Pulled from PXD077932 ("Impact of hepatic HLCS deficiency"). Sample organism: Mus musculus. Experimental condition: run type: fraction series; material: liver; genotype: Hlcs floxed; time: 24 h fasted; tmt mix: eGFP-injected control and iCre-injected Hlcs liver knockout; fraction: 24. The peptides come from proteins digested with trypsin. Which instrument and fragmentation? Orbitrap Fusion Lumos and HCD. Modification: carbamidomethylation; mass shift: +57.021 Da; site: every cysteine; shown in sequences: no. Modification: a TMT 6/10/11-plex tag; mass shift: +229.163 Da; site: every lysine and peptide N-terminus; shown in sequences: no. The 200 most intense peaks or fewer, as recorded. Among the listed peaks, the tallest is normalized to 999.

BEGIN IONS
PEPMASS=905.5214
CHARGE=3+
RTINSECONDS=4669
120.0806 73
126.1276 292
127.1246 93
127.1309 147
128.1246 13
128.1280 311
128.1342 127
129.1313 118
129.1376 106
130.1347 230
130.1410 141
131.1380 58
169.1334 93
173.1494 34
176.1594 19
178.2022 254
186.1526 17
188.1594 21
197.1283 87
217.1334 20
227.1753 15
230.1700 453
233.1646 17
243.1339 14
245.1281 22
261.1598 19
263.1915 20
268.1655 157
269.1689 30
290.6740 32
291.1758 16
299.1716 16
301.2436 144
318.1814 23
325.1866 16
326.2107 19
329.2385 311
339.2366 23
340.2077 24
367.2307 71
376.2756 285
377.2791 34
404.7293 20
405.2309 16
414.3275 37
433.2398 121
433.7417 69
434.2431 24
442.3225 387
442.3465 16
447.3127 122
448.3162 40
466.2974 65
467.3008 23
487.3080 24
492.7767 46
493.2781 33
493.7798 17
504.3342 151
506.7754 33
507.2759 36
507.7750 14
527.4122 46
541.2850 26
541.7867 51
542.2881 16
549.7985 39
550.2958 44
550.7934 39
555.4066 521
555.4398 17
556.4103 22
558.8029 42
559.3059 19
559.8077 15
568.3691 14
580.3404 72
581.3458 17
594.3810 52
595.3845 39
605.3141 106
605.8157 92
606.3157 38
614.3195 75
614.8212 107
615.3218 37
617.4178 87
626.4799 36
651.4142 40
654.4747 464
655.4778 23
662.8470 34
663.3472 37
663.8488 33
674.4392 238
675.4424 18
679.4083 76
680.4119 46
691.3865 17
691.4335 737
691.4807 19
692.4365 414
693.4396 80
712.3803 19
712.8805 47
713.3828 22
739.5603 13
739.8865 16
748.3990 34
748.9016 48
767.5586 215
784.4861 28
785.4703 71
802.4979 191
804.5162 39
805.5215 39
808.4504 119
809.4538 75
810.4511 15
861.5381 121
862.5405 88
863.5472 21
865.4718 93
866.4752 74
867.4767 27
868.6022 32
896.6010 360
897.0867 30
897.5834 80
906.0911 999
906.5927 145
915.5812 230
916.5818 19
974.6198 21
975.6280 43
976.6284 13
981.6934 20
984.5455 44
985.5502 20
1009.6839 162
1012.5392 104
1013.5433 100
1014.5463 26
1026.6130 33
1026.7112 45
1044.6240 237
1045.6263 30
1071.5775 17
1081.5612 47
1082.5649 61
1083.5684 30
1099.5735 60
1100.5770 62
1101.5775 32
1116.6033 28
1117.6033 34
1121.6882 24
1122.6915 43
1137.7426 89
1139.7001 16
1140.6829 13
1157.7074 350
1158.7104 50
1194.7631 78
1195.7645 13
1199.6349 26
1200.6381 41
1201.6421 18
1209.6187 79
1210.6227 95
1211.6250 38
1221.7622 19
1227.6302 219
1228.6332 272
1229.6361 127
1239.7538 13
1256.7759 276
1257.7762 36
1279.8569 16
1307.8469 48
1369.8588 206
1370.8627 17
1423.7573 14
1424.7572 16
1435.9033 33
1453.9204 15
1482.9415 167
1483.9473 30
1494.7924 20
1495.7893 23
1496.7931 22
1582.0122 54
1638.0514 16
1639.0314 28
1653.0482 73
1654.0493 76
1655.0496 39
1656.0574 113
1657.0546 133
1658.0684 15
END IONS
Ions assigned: 376.28 = y1, 447.31 = y2, 594.38 = y3, 691.43 = y4, 804.52 = y5, 861.54 = y6, 974.62 = y7, 1121.69 = y8, 367.23 = b1, 466.30 = b2, 580.34 = b3, 290.67 = b3++, 679.41 = b4, 340.21 = b4++, 808.45 = b5, 404.73 = b5++, 865.47 = b6, 433.24 = b6++, 1012.54 = b7, 506.78 = b7++, 1099.57 = b8, 550.30 = b8++, 1227.63 = b9, 614.32 = b9++, 662.85 = b10++, 1423.76 = b11, 712.38 = b11++, 1494.79 = b12, 1081.56 = b8-H2O, 541.29 = b8-H2O++, 1209.62 = b9-H2O, 605.31 = b9-H2O++, 339.24 = a1, 651.41 = a4, 984.55 = a7, 1071.58 = a8, 1199.63 = a9, 268.17 = int PVA, 318.18 = int AVF, 325.19 = int QPV, 120.08 = F immonium, 230.17 = tag ion, 126.13 = reporter, 127.12 = reporter, 127.13 = reporter, 128.12 = reporter, 128.13 = reporter, 128.13 = reporter, 129.13 = reporter, 129.14 = reporter, 130.13 = reporter, 130.14 = reporter, 131.14 = reporter, 269.17 = int PVA iso1, 291.18 = b3++ iso1, 377.28 = y1 iso1, 405.23 = b5++ iso1, 433.74 = b6++ iso1, 434.24 = b6++ iso2, 448.32 = y2 iso1, 467.30 = b2 iso1, 507.28 = b7++ iso1, 507.78 = b7++ iso2, 550.79 = b8++ iso1, 581.35 = b3 iso1, 595.38 = y3 iso1, 605.82 = b9-H2O++ iso1, 606.32 = b9-H2O++ iso2, 614.82 = b9++ iso1, 615.32 = b9++ iso2, 663.35 = b10++ iso1, 663.85 = b10++ iso2, 680.41 = b4 iso1, 692.44 = y4 iso1, 693.44 = y4 iso2, 805.52 = y5 iso1, 809.45 = b5 iso1, 810.45 = b5 iso2, 862.54 = y6 iso1, 863.55 = y6 iso2, 866.48 = b6 iso1, 867.48 = b6 iso2, 985.55 = a7 iso1, 1013.54 = b7 iso1, 1014.55 = b7 iso2, 1082.56 = b8-H2O iso1, 1083.57 = b8-H2O iso2, 1100.58 = b8 iso1, 1101.58 = b8 iso2, 1210.62 = b9-H2O iso1, 1211.63 = b9-H2O iso2, 1228.63 = b9 iso1, 1229.64 = b9 iso2, 1424.76 = b11 iso1, 1495.79 = b12 iso1, 1496.79 = b12 iso2
Rank 1: HVNVEGFSQPVAVFLGIPFAK
Confidence in the match: confident
Mods: only the fixed ones
Calculated monoisotopic mass: 2713.5361 Da
Precursor error: +2.3 ppm
Protein match: Carboxylesterase 1F (Ces1f, Q91WU0)
Precursor neutral mass: 2713.542 Da